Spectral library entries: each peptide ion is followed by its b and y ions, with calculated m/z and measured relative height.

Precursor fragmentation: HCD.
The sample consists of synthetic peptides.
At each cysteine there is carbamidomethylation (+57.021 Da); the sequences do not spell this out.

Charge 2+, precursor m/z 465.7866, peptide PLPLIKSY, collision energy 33
[182.0812, 13] y1
[211.1441, 100] b2
[269.1132, 8] y2
[308.1969, 4] b3
[360.7182, 3] y6^2
[397.2082, 40] y3
[421.2809, 5] b4
[510.2922, 8] y4
[720.4291, 25] y6

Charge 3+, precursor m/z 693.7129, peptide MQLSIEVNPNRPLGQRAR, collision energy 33
[175.1190, 16] y1
[246.1561, 5] y2
[260.1064, 98] b2
[373.1904, 14] b3
[399.2407, 4] y7^2
[402.2572, 1] y3
[460.2224, 4] b4
[477.2912, 3] y8^2
[582.8391, 19] y10^2
[639.8605, 17] y11^2
[689.3947, 28] y12^2
[753.9160, 43] y13^2
[797.4741, 10] y7
[810.4581, 34] y14^2
[853.9741, 100] y15^2
[910.5161, 96] y16^2
[915.4604, 1] b8
[974.5454, 10] y17^2

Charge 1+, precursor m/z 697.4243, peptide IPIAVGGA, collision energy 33
[204.0979, 12] y3
[211.1441, 55] b2
[303.1663, 5] y4
[324.2282, 26] b3
[374.2034, 14] y5
[395.2653, 100] b4
[494.3337, 31] b5
[551.3552, 10] b6
[584.3402, 30] y7
[608.3766, 4] b7

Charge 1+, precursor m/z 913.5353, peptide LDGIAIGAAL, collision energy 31
[203.1390, 11] y2
[229.1183, 7] b2
[274.1761, 9] y3
[286.1397, 61] b3
[331.1976, 9] y4
[399.2238, 28] b4
[444.2816, 27] y5
[470.2609, 100] b5
[515.3188, 8] y6
[583.3450, 16] b6
[640.3665, 8] b7
[711.4036, 20] b8
[782.4407, 8] b9

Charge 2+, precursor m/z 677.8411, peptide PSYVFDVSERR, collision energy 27
[175.1190, 41] y1
[185.0921, 14] b2
[323.6852, 14] y5^2
[331.2201, 50] y2
[348.1554, 30] b3
[447.2238, 28] b4
[454.7329, 5] y7^2
[460.2627, 2] y3
[504.2671, 8] y8^2
[547.2947, 8] y4
[585.7988, 19] y9^2
[594.2922, 9] b5
[629.3148, 22] y10^2
[646.3631, 100] y5
[709.3192, 62] b6
[761.3900, 11] y6
[808.3876, 6] b7
[908.4584, 19] y7
[1007.5269, 6] y8
[1024.4622, 9] b9
[1170.5902, 3] y9
[1180.5634, 19] b10
[1257.6222, 3] y10

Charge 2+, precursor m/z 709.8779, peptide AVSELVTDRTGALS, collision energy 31
[106.0499, 1] y1
[171.1128, 34] b2
[219.1339, 15] y2
[258.1448, 13] b3
[387.1874, 19] b4
[486.2614, 3] b9^2
[500.2715, 17] b5
[536.7853, 2] b10^2
[599.3399, 3] b6
[600.8146, 3] b12^2
[604.3413, 15] y6
[719.3682, 16] y7
[820.4159, 100] y8
[919.4843, 90] y9
[971.5156, 7] b9
[1032.5684, 45] y10
[1072.5634, 3] b10
[1129.5848, 6] b11
[1161.6110, 13] y11
[1200.6219, 32] b12
[1248.6431, 45] y12

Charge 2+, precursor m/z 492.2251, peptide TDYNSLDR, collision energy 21
[175.1190, 5] y1
[217.0819, 79] b2
[290.1459, 8] y2
[380.1452, 14] b3
[384.1878, 23] y6^2
[403.2299, 12] y3
[441.7012, 2] y7^2
[490.2620, 37] y4
[494.1881, 7] b4
[581.2202, 3] b5
[604.3049, 51] y5
[767.3682, 100] y6
[809.3312, 1] b7
[882.3952, 14] y7

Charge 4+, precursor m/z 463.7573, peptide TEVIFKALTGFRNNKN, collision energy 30
[133.0608, 36] y1
[231.0975, 100] b2
[261.1557, 15] y2
[330.1660, 20] b3
[421.5703, 20] y11^3
[425.2199, 11] y7^2
[470.5931, 25] y12^3
[475.7438, 34] y8^2
[508.2878, 35] y13^3
[532.2858, 25] y9^2
[541.3106, 78] y14^3
[567.8044, 73] y10^2
[584.3248, 22] y15^3
[631.8518, 64] y11^2
[705.3860, 96] y12^2
[761.9281, 26] y13^2
[849.4326, 12] y7
[950.4802, 17] y8
[1134.6014, 16] y10

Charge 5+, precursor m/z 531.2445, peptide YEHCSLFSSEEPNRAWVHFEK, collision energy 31
[147.1128, 14] y1
[276.1554, 9] y2
[280.6450, 3] y4^2
[339.1210, 5] b5^2
[395.6631, 1] b6^2
[423.2238, 28] y3
[428.5596, 8] y10^3
[430.1721, 15] b3
[543.5987, 7] y13^3
[560.2827, 28] y4
[572.6094, 4] y14^3
[590.2028, 8] b4
[593.8094, 4] y9^2
[642.3358, 100] y10^2
[659.3511, 10] y5
[677.2348, 34] b5
[706.8571, 47] y11^2
[771.3784, 41] y12^2
[790.3188, 28] b6
[814.8944, 41] y13^2
[845.4304, 3] y6
[858.4105, 35] y14^2
[916.4676, 2] y7
[937.3873, 1] b7